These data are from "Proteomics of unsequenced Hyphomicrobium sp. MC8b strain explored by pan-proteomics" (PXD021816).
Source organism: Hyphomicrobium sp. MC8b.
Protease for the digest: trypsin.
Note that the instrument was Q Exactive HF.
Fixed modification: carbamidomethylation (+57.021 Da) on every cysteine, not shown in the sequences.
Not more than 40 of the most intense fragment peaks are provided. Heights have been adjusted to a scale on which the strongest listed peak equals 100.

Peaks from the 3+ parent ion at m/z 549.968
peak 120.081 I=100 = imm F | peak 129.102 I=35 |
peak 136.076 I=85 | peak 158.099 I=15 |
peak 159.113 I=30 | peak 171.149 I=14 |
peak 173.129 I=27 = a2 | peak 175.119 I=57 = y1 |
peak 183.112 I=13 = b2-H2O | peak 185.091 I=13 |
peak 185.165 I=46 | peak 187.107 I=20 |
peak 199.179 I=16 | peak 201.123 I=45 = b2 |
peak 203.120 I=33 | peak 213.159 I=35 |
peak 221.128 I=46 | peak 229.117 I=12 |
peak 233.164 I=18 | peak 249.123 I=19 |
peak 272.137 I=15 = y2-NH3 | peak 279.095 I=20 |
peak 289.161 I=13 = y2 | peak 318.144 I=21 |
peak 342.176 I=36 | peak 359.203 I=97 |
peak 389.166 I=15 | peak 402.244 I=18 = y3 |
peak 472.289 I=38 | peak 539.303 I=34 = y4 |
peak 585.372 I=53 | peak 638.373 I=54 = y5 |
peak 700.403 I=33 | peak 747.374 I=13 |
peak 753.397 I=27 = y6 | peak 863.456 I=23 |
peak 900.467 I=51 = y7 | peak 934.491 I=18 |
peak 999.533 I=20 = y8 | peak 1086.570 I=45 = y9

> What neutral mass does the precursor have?
1646.882 Da, i.e. (m/z − 1.00728) × 3.

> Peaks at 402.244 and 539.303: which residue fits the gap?
They sit 137.059 apart, and that matches histidine (H) (residue mass 137.059).

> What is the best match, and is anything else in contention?
ISTFLSVFDVHINR
Estimated confidence: secure, 99%

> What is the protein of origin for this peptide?
Phosphatidylserine decarboxylase proenzyme (psd, A0A1I7NQ19, Hyphomicrobium facile), residues 102 to 115.

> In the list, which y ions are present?
y1, y2, y3, y4, y5, y6, y7, y8 and y9.